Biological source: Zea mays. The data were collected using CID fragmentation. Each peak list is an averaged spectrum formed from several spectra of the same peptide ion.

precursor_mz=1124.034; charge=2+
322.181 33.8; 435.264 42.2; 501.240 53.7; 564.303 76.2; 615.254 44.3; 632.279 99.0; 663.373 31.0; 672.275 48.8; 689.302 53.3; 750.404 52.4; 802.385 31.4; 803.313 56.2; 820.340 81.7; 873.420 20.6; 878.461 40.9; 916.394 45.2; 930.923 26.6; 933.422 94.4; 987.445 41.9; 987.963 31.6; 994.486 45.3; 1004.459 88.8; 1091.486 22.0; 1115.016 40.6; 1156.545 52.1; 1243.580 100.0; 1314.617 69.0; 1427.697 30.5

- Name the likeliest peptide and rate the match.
  1) AMALNMGMLASYDQSVELFR 0.99

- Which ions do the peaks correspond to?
  1243.580,y10
632.279,b6
933.422,b9
1004.459,b10
820.340,b8
564.303,y4
1314.617,y11
803.313,b8-17
501.240,b5
689.302,b7
750.404,y6
1156.545,y9
672.275,b7-17
916.394,b9-17
615.254,b6-17
435.264,y3
878.461,y7
1115.016,prec-18^2+
322.181,y2
663.373,y5
1427.697,y12
930.923,y16^2+
1091.486,b11

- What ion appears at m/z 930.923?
  The ion y16^2+ gives the peak at m/z 930.923; it corresponds to the last 16 residues (NMGMLASYDQSVELFR), charge 2+.

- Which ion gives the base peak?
  m/z 1243.580, ion y10, the last 10 residues (SYDQSVELFR), charge 1+.

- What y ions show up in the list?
  y2, y3, y4, y5, y6, y7, y9, y10, y11, y12 and y16.